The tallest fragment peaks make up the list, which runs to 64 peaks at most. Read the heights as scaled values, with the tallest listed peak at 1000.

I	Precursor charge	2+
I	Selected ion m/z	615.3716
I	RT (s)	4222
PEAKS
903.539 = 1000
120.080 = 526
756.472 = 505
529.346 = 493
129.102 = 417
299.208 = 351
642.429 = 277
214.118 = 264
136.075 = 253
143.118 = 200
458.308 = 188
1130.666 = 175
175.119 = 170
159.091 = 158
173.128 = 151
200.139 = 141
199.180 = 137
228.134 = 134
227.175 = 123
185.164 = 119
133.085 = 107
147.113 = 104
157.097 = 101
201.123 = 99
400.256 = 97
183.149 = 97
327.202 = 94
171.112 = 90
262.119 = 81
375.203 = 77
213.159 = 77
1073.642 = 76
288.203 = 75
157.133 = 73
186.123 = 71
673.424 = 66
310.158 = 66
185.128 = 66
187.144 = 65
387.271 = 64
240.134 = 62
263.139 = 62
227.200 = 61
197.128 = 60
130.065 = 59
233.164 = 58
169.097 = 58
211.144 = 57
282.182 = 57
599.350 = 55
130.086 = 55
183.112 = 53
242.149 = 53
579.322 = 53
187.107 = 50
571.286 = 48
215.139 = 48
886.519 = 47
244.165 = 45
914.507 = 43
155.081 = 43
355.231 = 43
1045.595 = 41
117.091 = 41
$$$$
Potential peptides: {"VGGIFNLAAVLR": "99%"}
Mods: none
Calculated monoisotopic mass: 1228.7292 Da
Precursor error: -0.4 ppm
Share of listed intensity explained: 70%
Cleavages seen: 11 of 11
Cleavage: one end was not made by the enzyme
Ions assigned: 120.08 -> imm(F); 129.10 -> a2; 143.12 -> internal GI-CO; 157.10 -> b2; 157.13 -> internal LA-CO; 171.11 -> internal GI; 175.12 -> y1; 185.13 -> internal LA; 185.16 -> internal VL-CO; 186.12 -> a3; 200.14 -> internal NL-CO; 213.16 -> internal VL; 214.12 -> b3; 228.13 -> internal NL; 242.15 -> internal AAV; 262.12 -> internal FN; 288.20 -> y2; 299.21 -> a4; 327.20 -> b4; 355.23 -> internal LAAV; 375.20 -> internal IFN; 387.27 -> y3; 458.31 -> y4; 529.35 -> y5; 571.29 -> b6-NH3; 642.43 -> y6; 756.47 -> y7; 886.52 -> y8-NH3; 903.54 -> y8; 1073.64 -> y10; 1130.67 -> y11

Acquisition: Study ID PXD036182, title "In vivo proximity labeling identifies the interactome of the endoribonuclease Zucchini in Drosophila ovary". Sample source (organism): Drosophila melanogaster. Sample details: material: ovary; genotype: transgenic Zucchini-TurboID; treatment: bait: Zucchini-TurboID; extract: streptavidin-enriched biotinylated peptides. Peptides were produced with trypsin as the protease. The instrument in this experiment was Orbitrap Eclipse; ions were fragmented by HCD.